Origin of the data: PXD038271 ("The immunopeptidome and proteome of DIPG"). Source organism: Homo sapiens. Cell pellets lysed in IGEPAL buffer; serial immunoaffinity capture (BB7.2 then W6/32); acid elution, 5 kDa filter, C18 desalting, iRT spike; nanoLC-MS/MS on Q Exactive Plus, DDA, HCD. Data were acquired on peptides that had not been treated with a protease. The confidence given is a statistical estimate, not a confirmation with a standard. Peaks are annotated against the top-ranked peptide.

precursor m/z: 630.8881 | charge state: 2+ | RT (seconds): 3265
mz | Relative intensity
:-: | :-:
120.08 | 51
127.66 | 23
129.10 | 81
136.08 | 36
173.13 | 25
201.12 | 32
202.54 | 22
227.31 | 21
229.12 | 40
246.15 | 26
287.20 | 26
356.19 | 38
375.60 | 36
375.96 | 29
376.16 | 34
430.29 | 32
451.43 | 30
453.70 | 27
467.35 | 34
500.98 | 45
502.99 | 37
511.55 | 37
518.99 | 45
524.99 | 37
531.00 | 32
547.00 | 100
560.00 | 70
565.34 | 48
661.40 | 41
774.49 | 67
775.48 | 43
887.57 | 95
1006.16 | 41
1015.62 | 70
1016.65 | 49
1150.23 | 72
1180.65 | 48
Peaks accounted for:
mz,ion
246.15,y2 +NL
661.40,b6
774.49,b7 +L
887.57,b8 +L
1015.62,b9 +Q
565.34,b10++ +N
229.12,y2-NH3
356.19,y3-H2O
120.08,Imm-F
Proposed sequence: KVKSAFLLQNL, secure
Precursor error: +1.2 ppm
Explained intensity: 29%
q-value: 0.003
Protein match: Hsp70-binding protein 1 (HSPBP1, Q9NZL4)
Position in protein: 247-257
Protein's organism: Homo sapiens
Precursor neutral mass: 1259.762 Da